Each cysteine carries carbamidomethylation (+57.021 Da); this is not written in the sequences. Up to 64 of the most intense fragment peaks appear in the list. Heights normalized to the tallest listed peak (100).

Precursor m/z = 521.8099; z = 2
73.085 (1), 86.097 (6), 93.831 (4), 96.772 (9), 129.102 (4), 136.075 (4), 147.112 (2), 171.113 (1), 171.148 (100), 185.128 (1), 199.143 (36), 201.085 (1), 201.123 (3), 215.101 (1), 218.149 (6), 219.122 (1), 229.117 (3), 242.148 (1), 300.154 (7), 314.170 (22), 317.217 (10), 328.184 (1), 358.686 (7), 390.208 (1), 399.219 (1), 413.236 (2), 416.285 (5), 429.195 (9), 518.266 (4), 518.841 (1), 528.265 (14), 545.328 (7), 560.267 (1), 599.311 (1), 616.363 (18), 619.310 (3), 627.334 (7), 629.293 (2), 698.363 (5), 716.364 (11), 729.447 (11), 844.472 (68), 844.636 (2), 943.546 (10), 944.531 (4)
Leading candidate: VVDLAEVVAK
Conf.: almost certain
Molecular formula: C47H83N11O15 | Precursor mass error: -1.7 ppm | Explained intensity: 82% | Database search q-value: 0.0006
Fragment ions:
- y1 +K, 147.11
- y2 +A, 218.15
- y3 +V, 317.22
- y4 +V, 416.29
- y5 +E, 545.33
- y6 +A, 616.36
- y7 +L, 729.45
- y8 +D, 844.47
- y9 +V, 943.55
- b2 +VV, 199.14
- b3 +D, 314.17
- b6 +LAE, 627.33
- y1-H2O, 129.10
- y2-NH3, 201.12
- a2, 171.15
- VA internal, 171.11
- LA internal, 185.13
- AE internal, 201.09
- VD internal, 215.10
- DL internal, 229.12
- DLA internal, 300.15
- VDL internal, 328.18
- VDLA internal, 399.22
- LAEV internal, 413.24
- DLAE internal, 429.20
- imm L/I, 86.10
Another precursor seems to contribute: ETYIALGVPTQSAGR/3 at m/z 521.61, with y4 390.21, y5 518.27, y6 619.31, y7 716.36

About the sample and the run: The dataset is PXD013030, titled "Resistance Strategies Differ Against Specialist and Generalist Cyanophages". The sample was digested using trypsin. Instrument: Q Exactive (fragmentation by HCD).